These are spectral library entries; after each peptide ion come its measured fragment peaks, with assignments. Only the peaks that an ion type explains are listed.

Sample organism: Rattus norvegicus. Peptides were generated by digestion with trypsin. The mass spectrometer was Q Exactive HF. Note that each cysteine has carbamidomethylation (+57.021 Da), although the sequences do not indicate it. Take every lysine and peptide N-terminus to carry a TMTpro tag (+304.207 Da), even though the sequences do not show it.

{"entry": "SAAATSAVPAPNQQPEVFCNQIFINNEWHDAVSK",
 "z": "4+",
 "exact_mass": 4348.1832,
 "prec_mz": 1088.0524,
 "MZ": [141.102, 169.097, 212.103, 227.102, 257.124, 326.171, 340.161, 392.246, 451.319, 463.283, 468.220, 508.251, 534.320, 538.352, 605.357, 636.309, 637.420, 688.395, 706.405, 708.457, 775.426, 793.436, 823.484, 836.479, 846.463, 864.474, 935.548, 945.532, 960.542, 963.542, 1060.047, 1131.634, 1146.623, 1275.667, 1389.708, 1503.750, 1616.835, 1763.903, 1876.986, 2005.043, 2262.092, 2279.121, 2409.160, 2426.188, 2525.258, 2734.329, 2751.351, 2861.389, 2990.448, 3201.538, 3218.563, 3386.653],
 "relInt": [4, 4, 10, 5, 3, 5, 17, 3, 7, 6, 23, 6, 20, 21, 29, 16, 9, 9, 18, 17, 34, 23, 17, 6, 44, 71, 8, 3, 27, 100, 3, 18, 15, 6, 9, 25, 13, 29, 9, 3, 3, 12, 6, 21, 7, 18, 67, 11, 3, 11, 20, 14],
 "assignment": ["int PA-CO", "int PA", "int PN", "int PE", "int QQ", "int PEV", "int PNQ", "b1", "y1", "b2", "int PNQQ", "int PAPNQ", "b3", "y2", "b4", "int PAPNQQ", "y3", "b5-H2O", "b5", "y4", "b6-H2O", "b6", "y5", "a7", "b7-H2O", "b7", "a8", "b8-H2O", "y6", "b8", "y15(2+)", "b10", "y7", "y8", "y9", "y10", "y11", "y12", "y13", "y14", "y16-NH3", "y16", "y17-NH3", "y17", "y18", "y20-NH3", "y20", "y21-H2O", "y22-NH3", "y24-NH3", "y24", "y26"]}
Estimated confidence: high, 99%

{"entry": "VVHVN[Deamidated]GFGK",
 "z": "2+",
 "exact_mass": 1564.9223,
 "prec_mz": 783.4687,
 "MZ": [110.071, 305.214, 376.288, 404.283, 451.320, 503.351, 508.341, 612.415, 640.410, 655.410, 711.482, 712.431, 739.478, 810.435, 827.458, 854.506, 926.526, 1058.595, 1063.586],
 "relInt": [12, 26, 23, 74, 18, 53, 16, 15, 77, 8, 11, 88, 42, 7, 100, 60, 41, 8, 42],
 "assignment": ["imm H", "whole tag", "a1", "b1", "y1", "b2", "y2", "a3", "b3", "y3", "a4", "y4", "b4", "y5-NH3", "y5", "b5", "y6", "b7", "y7"]}
Estimated confidence: high, 99%

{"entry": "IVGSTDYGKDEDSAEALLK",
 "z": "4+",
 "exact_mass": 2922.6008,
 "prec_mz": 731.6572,
 "MZ": [136.076, 201.087, 305.215, 418.299, 451.320, 517.367, 564.404, 574.389, 605.358, 643.410, 661.421, 677.489, 734.401, 744.458, 748.526, 762.469, 768.421, 859.485, 877.496, 877.566, 1040.560, 1511.872, 1529.883, 1626.900, 1644.908, 1773.953, 1888.979, 1958.001, 2029.037, 2047.050],
 "relInt": [37, 9, 12, 23, 100, 19, 90, 16, 8, 7, 17, 26, 5, 9, 15, 9, 8, 6, 58, 6, 11, 6, 43, 5, 28, 27, 38, 19, 7, 18],
 "assignment": ["imm Y", "int AE", "whole tag", "b1", "y1", "b2", "y2", "b3", "int GKD", "b4-H2O", "b4", "y3", "int GKDE", "b5-H2O", "y4", "b5", "int DYGK", "b6-H2O", "b6", "y5", "b7", "b9-H2O", "b9", "b10-H2O", "b10", "b11", "b12", "b13-H2O", "b14-H2O", "b14"]}
Estimated confidence: high, 99%

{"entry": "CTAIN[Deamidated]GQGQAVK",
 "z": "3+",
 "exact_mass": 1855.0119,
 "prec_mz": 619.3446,
 "MZ": [145.061, 173.056, 186.087, 257.124, 301.114, 305.214, 358.136, 451.320, 465.245, 548.282, 550.388, 566.292, 609.335, 621.426, 637.330, 722.419, 749.484, 750.414, 789.478, 806.506, 865.441, 894.468, 922.462, 1032.504, 1050.522, 1089.529, 1107.542, 1306.640],
 "relInt": [4, 5, 13, 5, 11, 11, 7, 100, 11, 4, 52, 18, 9, 45, 88, 10, 4, 77, 4, 12, 11, 4, 22, 5, 9, 5, 11, 5],
 "assignment": ["int N[Deamidated]G-CO", "int N[Deamidated]G", "int GQ", "int GQA", "int N[Deamidated]GQ", "whole tag", "int N[Deamidated]GQG", "y1", "b1", "b2-H2O", "y2", "b2", "a3", "y3", "b3", "a4", "y4", "b4", "y5-NH3", "y5", "b5", "a6", "b6", "b7-H2O", "b7", "b8-H2O", "b8", "b10"]}
Estimated confidence: high, 99%